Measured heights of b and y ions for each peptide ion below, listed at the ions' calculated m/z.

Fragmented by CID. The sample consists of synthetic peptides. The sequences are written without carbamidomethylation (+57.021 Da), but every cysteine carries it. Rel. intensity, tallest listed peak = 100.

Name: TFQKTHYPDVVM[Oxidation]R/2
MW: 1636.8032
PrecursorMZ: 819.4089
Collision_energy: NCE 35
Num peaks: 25
249.123 5 b2
322.154 7 y2
377.182 10 b3
421.223 5 y3
453.727 2 b7++
502.253 2 b8++
505.277 15 b4
520.291 46 y4
559.767 5 b9++
606.325 29 b5
631.322 12 y10++
635.318 5 y5
658.835 7 b11++
695.351 5 y11++
732.371 100 y6
743.383 27 b6
895.434 49 y7
906.447 88 b7
1032.493 63 y8
1118.526 56 b9
1133.541 39 y9
1217.595 7 b10
1261.636 10 y10
1316.663 2 b11
1463.699 2 b12

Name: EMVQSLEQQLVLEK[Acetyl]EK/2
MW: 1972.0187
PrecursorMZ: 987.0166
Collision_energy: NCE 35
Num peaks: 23
360.159 2 b3
446.261 34 y3
488.217 3 b4
575.249 47 b5
688.388 100 y5
787.456 43 y6
807.441 19 y13++
817.376 8 b7
856.975 17 y14++
900.540 30 y7
913.964 1 b15++
945.435 7 b8
1028.599 23 y8
1073.493 11 b9
1156.657 36 y9
1186.577 18 b10
1285.646 91 b11
1398.730 35 b12
1485.816 28 y12
1527.772 13 b13
1613.875 4 y13
1697.878 4 b14
1826.920 2 b15

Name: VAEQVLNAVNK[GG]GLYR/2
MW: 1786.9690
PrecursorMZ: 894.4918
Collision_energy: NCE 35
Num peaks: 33
300.155 3 b3
338.182 17 y2
428.214 18 b4
451.266 10 y3
482.272 8 y7++
508.288 54 y4
517.791 1 y8++
527.282 19 b5
574.812 1 y9++
631.354 5 y10++
640.366 18 b6
640.852 5 b11++
680.888 5 y11++
725.904 8 b13++
744.918 10 y12++
750.426 32 y5
754.409 14 b7
807.436 4 b14++
809.439 21 y13++
825.446 28 b8
844.958 7 y14++
864.469 91 y6
924.515 18 b9
963.537 61 y7
1034.574 54 y8
1038.558 6 b10
1148.617 100 y9
1261.701 82 y10
1280.696 24 b11
1337.717 5 b12
1360.770 18 y11
1450.801 10 b13
1613.865 10 b14

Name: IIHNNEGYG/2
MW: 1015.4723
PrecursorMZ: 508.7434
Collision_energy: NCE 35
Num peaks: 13
239.103 19 y2
296.124 7 y3
364.234 6 b3
389.696 6 b7++
425.167 4 y4
471.227 100 b8++
478.277 4 b4
592.320 9 b5
653.253 3 y6
721.363 29 b6
778.384 60 b7
790.311 6 y7
941.448 1 b8